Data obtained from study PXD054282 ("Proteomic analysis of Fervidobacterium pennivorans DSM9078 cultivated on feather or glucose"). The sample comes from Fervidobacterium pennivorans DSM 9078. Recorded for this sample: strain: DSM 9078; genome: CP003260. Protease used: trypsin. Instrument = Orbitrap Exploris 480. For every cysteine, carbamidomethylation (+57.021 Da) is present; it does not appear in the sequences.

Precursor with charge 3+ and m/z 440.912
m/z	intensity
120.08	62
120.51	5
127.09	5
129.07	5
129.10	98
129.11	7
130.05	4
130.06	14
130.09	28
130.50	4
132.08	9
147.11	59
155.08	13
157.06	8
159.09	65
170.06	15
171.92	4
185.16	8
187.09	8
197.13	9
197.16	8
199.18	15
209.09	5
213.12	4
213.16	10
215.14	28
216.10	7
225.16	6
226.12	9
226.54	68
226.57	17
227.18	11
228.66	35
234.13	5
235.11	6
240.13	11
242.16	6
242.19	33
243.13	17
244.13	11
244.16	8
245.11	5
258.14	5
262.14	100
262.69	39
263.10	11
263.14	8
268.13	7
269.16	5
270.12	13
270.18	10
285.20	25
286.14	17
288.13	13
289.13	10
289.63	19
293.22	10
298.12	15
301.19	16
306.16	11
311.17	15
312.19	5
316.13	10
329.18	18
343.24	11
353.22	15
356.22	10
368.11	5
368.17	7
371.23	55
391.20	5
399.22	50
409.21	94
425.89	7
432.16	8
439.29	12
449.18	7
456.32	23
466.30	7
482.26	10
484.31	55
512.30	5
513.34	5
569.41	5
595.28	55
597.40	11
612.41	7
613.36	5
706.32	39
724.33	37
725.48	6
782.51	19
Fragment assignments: y1 +K = 147.11, y2 +D = 262.14, y3 +F = 409.21, y4 +W = 595.28, y5 +E = 724.33, b2 +LK = 242.19, b3 +E = 371.23, b4 +I = 484.31, b5 +I = 597.40, y1-H2O = 129.10, y1-NH3 = 130.09, y2-H2O = 244.13, y2-NH3 = 245.11, y3-H2O = 391.20, y4-NH3++ = 289.63, y5-H2O = 706.32, b2-NH3 = 225.16, b3-H2O = 353.22, b4-H2O = 466.30, a3 = 343.24, a5 = 569.41, int II-CO = 199.18, int EI-CO = 215.14, int II = 227.18, int FD-CO = 235.11, int KE-H2O = 240.13, int EI = 243.13, int KE = 258.14, int FD = 263.10, int EII = 356.22, int WFD = 449.18, Imm-F = 120.08, Imm-W = 159.09
Leading candidate: LKEIIEWFDK [50%]; else LKEILEWFDK [50%]
These differ only by I and L, which have the same mass.
Neutral mass: 1319.714 Da